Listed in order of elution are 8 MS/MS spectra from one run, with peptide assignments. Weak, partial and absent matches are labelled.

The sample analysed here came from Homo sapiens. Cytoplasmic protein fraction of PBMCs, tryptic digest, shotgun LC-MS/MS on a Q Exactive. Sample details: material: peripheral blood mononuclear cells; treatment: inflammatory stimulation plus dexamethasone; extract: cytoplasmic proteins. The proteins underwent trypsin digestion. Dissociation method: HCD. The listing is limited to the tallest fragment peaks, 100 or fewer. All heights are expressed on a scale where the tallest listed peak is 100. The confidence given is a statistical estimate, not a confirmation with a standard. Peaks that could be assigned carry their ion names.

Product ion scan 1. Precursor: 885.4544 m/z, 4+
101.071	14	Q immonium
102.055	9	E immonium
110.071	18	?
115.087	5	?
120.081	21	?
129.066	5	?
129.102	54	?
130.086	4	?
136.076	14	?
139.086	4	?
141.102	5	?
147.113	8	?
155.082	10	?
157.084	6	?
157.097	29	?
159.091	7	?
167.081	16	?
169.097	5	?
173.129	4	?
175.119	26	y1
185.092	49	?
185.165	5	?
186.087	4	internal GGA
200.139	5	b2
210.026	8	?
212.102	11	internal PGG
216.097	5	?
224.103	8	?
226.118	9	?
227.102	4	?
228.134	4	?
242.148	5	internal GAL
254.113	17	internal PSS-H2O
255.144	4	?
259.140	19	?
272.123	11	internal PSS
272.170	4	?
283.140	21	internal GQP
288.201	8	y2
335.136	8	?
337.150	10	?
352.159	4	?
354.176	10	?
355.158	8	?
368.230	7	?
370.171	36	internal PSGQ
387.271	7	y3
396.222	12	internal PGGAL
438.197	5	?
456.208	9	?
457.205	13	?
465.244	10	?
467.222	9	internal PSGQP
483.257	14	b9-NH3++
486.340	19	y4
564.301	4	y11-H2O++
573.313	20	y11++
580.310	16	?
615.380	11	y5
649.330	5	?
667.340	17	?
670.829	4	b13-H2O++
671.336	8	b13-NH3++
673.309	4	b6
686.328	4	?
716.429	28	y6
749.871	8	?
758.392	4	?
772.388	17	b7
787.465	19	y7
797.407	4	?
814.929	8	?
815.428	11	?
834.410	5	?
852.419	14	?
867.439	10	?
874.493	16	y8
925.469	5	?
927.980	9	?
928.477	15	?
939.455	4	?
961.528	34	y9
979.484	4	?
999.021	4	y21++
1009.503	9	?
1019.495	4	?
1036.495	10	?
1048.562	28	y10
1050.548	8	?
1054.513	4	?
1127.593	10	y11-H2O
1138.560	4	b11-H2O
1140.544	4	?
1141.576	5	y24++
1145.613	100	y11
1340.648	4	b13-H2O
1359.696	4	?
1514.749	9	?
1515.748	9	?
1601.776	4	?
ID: AKSQEEVLPSSTTPSPGGALSPSGQPSSSATEVVLR
Estimated probability: 90%

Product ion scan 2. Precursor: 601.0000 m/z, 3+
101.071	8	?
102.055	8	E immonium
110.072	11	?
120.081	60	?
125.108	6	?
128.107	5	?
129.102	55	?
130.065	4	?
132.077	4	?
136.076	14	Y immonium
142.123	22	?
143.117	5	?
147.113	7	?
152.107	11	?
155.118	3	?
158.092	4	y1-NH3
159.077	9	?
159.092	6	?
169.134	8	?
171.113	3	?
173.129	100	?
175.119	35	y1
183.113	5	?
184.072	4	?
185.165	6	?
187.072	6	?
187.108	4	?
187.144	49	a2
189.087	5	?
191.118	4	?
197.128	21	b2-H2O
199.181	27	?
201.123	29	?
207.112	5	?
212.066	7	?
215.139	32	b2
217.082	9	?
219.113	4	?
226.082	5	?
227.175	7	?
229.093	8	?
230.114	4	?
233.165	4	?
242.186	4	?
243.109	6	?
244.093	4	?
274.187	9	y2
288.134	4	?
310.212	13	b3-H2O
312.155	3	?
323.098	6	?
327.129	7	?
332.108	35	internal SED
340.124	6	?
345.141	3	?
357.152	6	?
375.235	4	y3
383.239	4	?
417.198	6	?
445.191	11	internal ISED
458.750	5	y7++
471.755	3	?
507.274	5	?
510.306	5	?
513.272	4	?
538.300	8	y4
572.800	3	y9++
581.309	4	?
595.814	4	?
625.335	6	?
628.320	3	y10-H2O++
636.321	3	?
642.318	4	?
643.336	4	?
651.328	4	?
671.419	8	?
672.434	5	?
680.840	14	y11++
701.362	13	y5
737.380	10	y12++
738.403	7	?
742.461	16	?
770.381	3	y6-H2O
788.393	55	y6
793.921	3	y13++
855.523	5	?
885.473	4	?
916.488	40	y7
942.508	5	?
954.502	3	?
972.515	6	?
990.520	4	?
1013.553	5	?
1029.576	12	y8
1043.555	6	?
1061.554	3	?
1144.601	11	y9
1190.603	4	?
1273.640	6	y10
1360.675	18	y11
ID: LTLISEDIKSYYTVR
Estimated probability: 90%

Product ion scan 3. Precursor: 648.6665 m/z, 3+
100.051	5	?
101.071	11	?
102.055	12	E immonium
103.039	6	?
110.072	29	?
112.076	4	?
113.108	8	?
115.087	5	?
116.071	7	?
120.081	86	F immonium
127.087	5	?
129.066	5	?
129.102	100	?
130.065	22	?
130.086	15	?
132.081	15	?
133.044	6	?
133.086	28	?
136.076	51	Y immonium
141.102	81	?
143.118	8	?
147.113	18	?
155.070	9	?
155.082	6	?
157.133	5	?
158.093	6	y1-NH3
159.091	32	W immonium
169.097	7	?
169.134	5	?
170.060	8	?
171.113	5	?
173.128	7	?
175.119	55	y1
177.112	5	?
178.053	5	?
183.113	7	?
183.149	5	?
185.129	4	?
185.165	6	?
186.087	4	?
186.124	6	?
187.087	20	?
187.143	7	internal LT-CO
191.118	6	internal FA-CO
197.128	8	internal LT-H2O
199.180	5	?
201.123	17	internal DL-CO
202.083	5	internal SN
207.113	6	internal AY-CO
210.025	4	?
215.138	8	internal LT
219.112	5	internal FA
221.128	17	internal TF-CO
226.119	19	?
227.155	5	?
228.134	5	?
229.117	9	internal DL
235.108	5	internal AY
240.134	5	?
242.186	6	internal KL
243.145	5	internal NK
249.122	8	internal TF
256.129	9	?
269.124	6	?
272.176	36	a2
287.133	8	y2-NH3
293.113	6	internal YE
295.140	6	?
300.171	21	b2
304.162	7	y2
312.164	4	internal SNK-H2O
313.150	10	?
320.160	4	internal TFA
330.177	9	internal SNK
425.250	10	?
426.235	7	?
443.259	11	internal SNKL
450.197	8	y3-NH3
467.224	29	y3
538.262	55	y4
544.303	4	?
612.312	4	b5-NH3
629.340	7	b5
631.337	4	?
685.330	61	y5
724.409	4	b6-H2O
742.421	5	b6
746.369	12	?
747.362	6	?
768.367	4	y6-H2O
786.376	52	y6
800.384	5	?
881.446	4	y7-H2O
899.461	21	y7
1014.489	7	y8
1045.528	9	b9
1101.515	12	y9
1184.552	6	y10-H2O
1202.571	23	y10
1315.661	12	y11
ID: LWSNKLTSDLTFAYER
Estimated probability: 99%

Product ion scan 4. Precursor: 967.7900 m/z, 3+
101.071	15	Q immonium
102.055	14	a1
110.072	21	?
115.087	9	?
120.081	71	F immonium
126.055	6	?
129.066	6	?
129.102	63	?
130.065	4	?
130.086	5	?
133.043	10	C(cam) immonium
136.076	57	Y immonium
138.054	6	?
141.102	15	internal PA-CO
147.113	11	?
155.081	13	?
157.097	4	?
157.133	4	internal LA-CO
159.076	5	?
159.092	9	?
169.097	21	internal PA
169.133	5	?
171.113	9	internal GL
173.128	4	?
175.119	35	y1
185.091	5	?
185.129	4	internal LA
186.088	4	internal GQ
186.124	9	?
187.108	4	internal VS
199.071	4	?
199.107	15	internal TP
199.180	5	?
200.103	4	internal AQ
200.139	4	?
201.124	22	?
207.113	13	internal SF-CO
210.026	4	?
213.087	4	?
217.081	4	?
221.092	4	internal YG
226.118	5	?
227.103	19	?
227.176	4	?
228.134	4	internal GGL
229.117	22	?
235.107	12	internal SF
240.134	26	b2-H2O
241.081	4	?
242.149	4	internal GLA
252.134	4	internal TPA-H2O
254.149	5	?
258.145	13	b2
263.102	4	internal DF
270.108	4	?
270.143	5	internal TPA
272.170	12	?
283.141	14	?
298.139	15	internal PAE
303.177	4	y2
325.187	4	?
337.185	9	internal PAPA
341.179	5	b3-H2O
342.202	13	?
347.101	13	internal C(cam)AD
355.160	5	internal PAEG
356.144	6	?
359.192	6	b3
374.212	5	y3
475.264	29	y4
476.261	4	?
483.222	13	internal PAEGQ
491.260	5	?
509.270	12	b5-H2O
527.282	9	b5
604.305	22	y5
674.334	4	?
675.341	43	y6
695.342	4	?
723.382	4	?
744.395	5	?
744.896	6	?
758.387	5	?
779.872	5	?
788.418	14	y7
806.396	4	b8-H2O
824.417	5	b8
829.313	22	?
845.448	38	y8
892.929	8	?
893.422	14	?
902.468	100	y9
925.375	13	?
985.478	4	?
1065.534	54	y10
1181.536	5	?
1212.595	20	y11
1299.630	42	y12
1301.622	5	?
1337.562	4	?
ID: EKTPAPAEGQC(cam)ADFVSFYGGLAETAQR selected as M+1
Estimated probability: 90%

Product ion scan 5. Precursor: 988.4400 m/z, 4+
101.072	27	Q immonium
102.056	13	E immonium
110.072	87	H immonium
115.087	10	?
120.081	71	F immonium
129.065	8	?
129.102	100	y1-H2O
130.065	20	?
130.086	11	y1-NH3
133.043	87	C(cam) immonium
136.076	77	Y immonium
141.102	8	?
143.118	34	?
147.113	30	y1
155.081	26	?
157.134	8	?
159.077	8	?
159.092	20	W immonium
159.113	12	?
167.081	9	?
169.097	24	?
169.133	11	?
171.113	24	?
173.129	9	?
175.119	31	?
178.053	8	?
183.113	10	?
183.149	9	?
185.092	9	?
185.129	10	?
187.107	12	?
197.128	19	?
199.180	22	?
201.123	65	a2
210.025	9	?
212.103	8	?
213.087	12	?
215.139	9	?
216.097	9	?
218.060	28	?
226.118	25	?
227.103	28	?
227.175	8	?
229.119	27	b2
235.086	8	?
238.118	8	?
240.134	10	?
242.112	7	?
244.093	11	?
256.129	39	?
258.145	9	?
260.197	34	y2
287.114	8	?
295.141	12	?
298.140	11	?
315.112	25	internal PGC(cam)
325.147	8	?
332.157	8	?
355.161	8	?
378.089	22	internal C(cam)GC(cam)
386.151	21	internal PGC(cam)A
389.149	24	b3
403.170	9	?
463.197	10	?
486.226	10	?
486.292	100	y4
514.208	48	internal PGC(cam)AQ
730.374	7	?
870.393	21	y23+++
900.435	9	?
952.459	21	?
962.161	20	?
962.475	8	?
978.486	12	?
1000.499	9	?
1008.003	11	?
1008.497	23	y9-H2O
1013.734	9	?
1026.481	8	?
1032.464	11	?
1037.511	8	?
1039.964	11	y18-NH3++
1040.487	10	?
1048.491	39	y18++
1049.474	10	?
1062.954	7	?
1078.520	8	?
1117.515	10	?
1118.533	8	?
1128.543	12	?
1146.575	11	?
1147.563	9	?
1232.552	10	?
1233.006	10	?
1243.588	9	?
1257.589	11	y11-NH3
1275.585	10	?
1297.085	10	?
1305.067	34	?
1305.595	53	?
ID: DLC(cam)GC(cam)YSVSSVLPGC(cam)AQPWNHGETFTC(cam)TAAHPELK selected as M+1
Estimated probability: 55%
Other candidates: DLC(cam)GC(cam)YSVSSVLPGC(cam)AQ(deam)PWNHGETFTC(cam)TAAHPELK, 5%
The 1 Da shift has two readings: isotope or deamidation.

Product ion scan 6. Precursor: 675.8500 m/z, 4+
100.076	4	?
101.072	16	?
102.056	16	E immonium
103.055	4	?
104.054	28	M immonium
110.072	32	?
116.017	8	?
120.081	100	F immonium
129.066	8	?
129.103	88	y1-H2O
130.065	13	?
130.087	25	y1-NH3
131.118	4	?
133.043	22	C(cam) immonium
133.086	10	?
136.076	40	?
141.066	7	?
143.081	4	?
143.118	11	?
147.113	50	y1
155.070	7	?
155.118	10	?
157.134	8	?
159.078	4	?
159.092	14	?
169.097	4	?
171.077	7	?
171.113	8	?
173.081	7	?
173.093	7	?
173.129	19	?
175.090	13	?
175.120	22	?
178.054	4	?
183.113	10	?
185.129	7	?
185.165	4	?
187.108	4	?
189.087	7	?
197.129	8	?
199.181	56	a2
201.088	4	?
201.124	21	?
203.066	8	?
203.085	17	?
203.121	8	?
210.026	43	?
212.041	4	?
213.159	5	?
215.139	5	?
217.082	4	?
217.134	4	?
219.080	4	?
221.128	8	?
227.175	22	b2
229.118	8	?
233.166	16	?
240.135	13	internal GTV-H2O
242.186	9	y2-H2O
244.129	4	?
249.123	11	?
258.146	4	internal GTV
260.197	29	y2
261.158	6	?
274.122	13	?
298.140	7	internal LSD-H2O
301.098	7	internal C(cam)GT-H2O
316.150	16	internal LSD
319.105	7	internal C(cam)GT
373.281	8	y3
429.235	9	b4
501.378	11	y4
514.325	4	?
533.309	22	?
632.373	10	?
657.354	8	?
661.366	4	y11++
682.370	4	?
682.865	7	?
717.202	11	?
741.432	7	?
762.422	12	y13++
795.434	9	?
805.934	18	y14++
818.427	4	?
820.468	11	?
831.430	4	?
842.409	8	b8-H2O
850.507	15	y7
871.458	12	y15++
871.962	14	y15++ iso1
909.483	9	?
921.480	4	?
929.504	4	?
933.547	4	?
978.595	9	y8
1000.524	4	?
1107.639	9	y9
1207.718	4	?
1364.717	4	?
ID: LLSDLC(cam)GTVMSTTDVEKSFDKLLK
Estimated probability: 99%

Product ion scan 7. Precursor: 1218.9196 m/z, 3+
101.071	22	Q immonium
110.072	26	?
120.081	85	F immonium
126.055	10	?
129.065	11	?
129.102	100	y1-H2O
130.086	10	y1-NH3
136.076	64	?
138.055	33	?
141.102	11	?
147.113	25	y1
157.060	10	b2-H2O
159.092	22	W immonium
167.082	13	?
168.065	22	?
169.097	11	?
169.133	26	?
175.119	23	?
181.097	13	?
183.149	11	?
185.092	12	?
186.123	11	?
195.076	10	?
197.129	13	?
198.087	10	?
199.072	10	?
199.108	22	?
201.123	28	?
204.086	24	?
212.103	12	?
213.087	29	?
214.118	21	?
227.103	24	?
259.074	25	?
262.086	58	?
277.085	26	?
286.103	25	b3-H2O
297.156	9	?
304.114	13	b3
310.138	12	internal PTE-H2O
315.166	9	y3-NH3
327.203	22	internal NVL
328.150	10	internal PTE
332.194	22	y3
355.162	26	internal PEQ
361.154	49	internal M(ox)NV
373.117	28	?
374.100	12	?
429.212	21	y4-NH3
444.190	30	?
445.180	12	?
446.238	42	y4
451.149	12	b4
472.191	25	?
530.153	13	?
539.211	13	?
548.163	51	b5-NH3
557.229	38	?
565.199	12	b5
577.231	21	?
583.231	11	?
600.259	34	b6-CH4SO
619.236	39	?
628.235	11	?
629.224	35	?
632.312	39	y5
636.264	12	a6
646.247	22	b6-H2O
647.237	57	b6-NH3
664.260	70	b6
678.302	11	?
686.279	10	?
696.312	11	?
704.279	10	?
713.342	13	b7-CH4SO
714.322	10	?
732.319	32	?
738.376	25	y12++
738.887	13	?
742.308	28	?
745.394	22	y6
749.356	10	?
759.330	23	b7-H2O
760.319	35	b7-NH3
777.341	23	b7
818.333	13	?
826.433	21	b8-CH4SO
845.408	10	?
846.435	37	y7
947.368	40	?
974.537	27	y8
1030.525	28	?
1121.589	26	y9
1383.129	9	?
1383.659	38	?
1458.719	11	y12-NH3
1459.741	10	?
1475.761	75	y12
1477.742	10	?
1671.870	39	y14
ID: SSEM(ox)NVLIPTEGGDFNEFPVPEQFKTLWNGQK
Estimated probability: 90%

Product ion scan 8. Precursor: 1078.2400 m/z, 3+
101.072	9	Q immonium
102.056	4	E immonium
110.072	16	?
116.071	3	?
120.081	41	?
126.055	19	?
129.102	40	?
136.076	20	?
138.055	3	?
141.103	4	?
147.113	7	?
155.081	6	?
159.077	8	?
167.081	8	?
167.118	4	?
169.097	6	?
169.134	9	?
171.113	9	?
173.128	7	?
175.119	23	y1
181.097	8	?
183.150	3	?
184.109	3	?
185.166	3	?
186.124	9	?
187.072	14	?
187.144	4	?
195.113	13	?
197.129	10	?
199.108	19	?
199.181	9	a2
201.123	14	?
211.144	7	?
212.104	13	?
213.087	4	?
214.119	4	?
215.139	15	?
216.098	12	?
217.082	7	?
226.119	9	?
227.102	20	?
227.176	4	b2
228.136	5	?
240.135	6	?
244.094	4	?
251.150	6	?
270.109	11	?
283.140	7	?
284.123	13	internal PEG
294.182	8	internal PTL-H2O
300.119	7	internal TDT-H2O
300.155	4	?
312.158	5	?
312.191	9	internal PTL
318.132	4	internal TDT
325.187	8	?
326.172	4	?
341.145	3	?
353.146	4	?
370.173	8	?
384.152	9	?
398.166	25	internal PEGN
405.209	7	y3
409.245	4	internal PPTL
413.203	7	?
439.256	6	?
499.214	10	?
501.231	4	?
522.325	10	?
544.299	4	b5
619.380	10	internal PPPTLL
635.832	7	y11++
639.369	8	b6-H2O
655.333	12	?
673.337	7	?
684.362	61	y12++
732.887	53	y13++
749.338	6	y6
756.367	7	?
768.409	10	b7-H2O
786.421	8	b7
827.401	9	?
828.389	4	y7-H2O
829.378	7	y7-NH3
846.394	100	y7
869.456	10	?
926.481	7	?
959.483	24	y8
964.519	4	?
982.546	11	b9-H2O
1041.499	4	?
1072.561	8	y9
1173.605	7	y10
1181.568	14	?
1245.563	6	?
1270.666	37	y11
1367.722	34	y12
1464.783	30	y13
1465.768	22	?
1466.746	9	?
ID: LLTDTLELTLGVTPEGNPPPTLLPSQETER selected as M+1
Estimated probability: 90%